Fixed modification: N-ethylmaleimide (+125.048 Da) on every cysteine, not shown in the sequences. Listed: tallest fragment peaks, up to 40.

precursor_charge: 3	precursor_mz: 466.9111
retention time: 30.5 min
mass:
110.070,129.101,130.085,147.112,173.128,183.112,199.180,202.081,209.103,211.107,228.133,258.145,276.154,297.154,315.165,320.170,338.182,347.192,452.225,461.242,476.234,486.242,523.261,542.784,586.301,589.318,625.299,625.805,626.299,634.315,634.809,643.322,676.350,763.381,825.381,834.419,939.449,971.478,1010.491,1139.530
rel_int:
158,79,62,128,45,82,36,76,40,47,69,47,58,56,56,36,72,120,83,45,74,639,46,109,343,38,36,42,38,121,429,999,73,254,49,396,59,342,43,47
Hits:
1) INSIHASSLEAEK 0.99
PTMs: none
Chemical formula: C59H99N17O22
Monoisotopic mass: 1397.7151 Da
Intensity explained: 90%
Cleavages seen: 12 of 12
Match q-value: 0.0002
Observed mass: 1397.711 Da
Interpreted peaks: 643.322 y12++, 486.242 y9++, 634.809 y12-NH3++, 834.419 y8+, 586.301 y11++, 971.478 y9+, 763.381 y7+, 110.070 imm. H, 147.112 y1+, 634.315 y12-H2O++, 347.192 y3+, 542.784 y10++, 452.225 int NSIH, 129.101 y1-H2O+, 202.081 int NS, 476.234 y4+, 676.350 y6+, 338.182 int SIH, 228.133 b2+, 130.085 y1-NH3+, 276.154 y2+, 315.165 b3+, 297.154 b3-H2O+, 211.107 b2-NH3+, 258.145 y2-H2O+, 209.103 int HA, 589.318 y5+, 320.170 int SIH-H2O

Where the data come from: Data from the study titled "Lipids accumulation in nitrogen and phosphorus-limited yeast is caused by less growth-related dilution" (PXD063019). Organisms in this study: Yarrowia lipolytica and Rhodotorula toruloides. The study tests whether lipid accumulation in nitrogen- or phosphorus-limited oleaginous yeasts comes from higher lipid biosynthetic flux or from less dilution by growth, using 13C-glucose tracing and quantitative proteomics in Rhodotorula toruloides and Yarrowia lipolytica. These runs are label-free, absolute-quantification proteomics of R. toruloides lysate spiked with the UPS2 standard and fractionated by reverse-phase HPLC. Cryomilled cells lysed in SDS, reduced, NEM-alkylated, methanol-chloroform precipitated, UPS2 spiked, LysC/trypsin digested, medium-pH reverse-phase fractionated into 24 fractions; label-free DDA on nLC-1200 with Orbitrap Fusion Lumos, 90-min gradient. The protease here was trypsin. Ions fragmented via HCD.